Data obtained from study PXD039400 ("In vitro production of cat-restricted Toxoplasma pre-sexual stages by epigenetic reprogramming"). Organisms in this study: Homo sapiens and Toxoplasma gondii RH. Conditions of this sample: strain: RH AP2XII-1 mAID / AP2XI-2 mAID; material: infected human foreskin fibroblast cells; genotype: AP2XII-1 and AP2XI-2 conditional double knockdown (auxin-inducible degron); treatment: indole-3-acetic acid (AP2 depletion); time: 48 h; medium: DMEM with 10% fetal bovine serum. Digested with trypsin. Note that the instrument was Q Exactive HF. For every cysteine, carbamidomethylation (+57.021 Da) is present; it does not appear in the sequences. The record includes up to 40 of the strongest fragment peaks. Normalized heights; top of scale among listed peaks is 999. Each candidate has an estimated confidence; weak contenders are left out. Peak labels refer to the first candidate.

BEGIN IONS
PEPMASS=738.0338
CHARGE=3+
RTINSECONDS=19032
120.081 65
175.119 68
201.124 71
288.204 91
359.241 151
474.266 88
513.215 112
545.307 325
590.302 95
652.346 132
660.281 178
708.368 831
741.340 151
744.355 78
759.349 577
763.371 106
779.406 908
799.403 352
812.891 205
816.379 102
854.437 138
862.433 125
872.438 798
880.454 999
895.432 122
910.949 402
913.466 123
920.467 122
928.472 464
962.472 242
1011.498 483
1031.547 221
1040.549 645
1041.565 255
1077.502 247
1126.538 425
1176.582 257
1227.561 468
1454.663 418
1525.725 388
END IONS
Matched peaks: y1 175.119 | y2 288.204 | y3 359.241 | y4 474.266 | y5 545.307 | y6 708.368 | y7 779.406 | y8 880.454 | y9 1011.498 | y10 1126.538 | y11 1227.561 | b4 513.215 | b5 660.281 | b6 759.349 | b7 872.438 | y8-H2O 862.433 | b6-H2O 741.340 | b7-H2O 854.437 | immonium F 120.081
Best candidate: EM(+15.99)HVFVILTDMTAYADALR, probability 99%
Modifications: oxidation on M2
Chemical formula: C98H154N24O30S2
Bond coverage: 15 of 18
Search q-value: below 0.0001
Source protein: Vacuolar proton pump subunit B (BN1205_070070, B9PQR4)
Location: 272-290
Species: Toxoplasma gondii
Measured neutral mass: 2211.080 Da